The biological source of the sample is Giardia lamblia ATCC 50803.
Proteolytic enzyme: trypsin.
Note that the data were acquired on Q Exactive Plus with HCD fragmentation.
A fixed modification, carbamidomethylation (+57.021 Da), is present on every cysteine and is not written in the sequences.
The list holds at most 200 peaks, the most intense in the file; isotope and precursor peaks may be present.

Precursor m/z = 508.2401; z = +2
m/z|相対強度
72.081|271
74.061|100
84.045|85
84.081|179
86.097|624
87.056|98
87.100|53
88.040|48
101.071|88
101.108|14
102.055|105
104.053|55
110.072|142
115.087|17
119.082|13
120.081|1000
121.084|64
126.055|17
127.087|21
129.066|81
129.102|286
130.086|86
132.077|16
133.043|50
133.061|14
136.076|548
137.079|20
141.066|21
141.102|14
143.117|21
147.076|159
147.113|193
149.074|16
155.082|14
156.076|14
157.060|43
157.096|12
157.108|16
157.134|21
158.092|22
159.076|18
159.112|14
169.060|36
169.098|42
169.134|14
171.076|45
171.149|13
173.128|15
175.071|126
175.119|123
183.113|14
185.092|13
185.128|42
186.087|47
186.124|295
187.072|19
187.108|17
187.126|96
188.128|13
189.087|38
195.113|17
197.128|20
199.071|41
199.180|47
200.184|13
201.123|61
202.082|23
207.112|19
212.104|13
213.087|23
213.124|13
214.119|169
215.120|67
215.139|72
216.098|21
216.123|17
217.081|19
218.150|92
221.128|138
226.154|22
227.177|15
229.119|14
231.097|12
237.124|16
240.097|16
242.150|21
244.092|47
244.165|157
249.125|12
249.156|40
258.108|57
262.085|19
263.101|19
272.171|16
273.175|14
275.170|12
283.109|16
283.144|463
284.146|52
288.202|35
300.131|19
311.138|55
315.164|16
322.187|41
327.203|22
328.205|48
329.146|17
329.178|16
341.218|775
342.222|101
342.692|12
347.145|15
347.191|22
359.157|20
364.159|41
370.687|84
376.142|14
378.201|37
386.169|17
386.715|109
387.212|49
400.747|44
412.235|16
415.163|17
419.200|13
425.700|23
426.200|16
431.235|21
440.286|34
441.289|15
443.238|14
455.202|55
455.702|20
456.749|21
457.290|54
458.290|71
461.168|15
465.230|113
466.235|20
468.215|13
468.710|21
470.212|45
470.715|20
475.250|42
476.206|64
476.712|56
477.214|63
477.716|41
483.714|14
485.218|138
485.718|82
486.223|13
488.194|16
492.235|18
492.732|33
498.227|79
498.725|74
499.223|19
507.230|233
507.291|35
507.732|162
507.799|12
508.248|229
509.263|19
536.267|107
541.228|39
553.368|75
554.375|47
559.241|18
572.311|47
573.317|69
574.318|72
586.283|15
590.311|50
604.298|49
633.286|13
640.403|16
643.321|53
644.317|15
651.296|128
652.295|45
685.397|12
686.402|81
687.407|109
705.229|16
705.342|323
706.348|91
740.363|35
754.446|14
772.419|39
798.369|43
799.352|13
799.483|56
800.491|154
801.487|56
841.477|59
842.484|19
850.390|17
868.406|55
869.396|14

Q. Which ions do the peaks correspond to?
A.
- 147.113: y1 +K
- 218.150: y2 +A
- 347.191: y3 +E
- 475.250: y4 +Q
- 604.298: y5 +E
- 705.342: y6 +T
- 868.406: y7 +Y
- 311.138: b2 +FY
- 541.228: b4 +TE
- 129.102: y1-H2O
- 130.086: y1-NH3
- 201.123: y2-NH3
- 329.178: y3-H2O
- 586.283: y5-H2O
- 850.390: y7-H2O
- 425.700: y7-H2O²⁺
- 283.144: a2
- 329.146: internal QEA
- 359.157: internal TEQ
- 74.061: T immonium
- 84.045: E-H2O immonium
- 84.081: K-NH3 immonium
- 101.071: Q immonium
- 101.108: K immonium
- 102.055: E immonium
- 120.081: F immonium
- 136.076: Y immonium
- 121.084: F immonium iso1
- 137.079: Y immonium iso1
- 284.146: a2 iso1
- 426.200: y7-H2O²⁺ iso1
- 706.348: y6 iso1

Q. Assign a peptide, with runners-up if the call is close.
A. FYTEQEAK
Confidence in the match: confident, 99%

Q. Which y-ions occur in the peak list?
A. y1, y2, y3, y4, y5, y6 and y7.

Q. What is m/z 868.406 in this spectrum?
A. m/z 868.406 is y7: the last 7 residues (YTEQEAK), charge 1+.